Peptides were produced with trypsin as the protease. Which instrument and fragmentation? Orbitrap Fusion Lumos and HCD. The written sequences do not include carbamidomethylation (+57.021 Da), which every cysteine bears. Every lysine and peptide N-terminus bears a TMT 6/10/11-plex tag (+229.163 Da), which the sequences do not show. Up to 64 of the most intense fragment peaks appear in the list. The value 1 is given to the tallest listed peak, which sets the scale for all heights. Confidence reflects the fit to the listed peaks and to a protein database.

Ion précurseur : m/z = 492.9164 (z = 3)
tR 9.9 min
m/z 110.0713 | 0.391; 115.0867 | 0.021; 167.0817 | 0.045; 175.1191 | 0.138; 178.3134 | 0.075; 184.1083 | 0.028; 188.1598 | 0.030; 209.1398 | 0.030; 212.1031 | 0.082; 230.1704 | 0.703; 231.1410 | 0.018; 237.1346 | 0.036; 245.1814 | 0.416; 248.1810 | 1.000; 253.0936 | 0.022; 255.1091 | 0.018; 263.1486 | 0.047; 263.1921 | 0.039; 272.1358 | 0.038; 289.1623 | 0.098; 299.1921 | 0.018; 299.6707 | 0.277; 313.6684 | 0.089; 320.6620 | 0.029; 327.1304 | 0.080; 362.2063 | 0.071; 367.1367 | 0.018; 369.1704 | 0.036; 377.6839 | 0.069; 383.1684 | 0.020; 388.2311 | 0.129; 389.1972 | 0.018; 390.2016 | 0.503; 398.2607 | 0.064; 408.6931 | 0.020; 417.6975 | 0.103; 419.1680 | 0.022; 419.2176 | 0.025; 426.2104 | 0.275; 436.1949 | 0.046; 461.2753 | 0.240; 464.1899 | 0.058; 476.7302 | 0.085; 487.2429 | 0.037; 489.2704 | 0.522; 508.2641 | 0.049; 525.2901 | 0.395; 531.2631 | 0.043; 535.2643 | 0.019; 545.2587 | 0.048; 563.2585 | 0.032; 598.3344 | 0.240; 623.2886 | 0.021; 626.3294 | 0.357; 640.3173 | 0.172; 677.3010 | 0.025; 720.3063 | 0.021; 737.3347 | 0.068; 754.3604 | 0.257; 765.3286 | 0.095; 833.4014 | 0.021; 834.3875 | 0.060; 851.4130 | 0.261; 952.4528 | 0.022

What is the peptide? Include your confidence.
CVHPNDHVNR 99%

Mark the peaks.
175.1191 y1+, 289.1623 y2+, 388.2311 y3+, 525.2901 y4+, 263.1486 y4++, 640.3173 y5+, 320.6620 y5++, 754.3604 y6+, 377.6839 y6++, 851.4130 y7+, 426.2104 y7++, 390.2016 b1+, 489.2704 b2+, 626.3294 b3+, 313.6684 b3++, 419.2176 b5++, 952.4528 b6+, 476.7302 b6++, 545.2587 b7++, 272.1358 y2-NH3+, 508.2641 y4-NH3+, 623.2886 y5-NH3+, 737.3347 y6-NH3+, 369.1704 y6-NH3++, 833.4014 y7-H2O+, 834.3875 y7-NH3+, 417.6975 y7-NH3++, 535.2643 y9-H2O++, 362.2063 a1+, 461.2753 a2+, 598.3344 a3+, 487.2429 prec-NH3+++, 184.1083 internal PN-CO, 209.1398 internal VH-CO, 212.1031 internal PN, 237.1346 internal VH, 253.0936 internal DH, 327.1304 internal PND, 367.1367 internal NDH, 464.1899 internal HPND, 563.2585 internal PNDHV, 677.3010 internal PNDHVN, 110.0713 immonium H, 230.1704 tag ion

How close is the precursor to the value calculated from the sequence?
The calculated value is m/z 492.9158, and the resulting error is +1.3 ppm.